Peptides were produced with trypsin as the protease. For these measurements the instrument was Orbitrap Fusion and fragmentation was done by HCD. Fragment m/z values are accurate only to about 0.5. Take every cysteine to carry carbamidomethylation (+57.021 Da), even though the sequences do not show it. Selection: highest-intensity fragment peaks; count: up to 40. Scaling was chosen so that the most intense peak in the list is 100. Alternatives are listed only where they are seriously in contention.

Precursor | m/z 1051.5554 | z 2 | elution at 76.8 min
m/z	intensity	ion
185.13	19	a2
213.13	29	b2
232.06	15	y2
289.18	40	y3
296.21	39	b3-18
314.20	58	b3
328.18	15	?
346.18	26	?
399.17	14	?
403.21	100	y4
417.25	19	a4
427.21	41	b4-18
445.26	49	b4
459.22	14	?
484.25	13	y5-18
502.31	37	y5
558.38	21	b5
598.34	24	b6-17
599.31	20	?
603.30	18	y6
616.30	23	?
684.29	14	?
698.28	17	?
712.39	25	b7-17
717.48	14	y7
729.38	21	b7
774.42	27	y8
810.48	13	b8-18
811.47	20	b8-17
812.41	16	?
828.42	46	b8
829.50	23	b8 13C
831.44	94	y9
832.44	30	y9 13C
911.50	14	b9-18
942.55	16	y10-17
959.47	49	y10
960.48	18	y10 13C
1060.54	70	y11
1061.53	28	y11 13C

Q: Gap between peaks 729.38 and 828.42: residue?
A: The gap comes to 99.04. The residue that fits is valine (V), residue mass 99.07.

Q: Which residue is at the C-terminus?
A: R (arginine).

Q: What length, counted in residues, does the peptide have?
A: Number of residues: 21.

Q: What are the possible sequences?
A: VITMLGNVTLTQGGNTVNGGR
Assignment confidence: very strong, 99%

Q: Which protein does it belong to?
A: LptA/OstA family protein (N4G62_16640, A0ABU5LV78, Sphingomonas sanguinis), residues 113 to 133.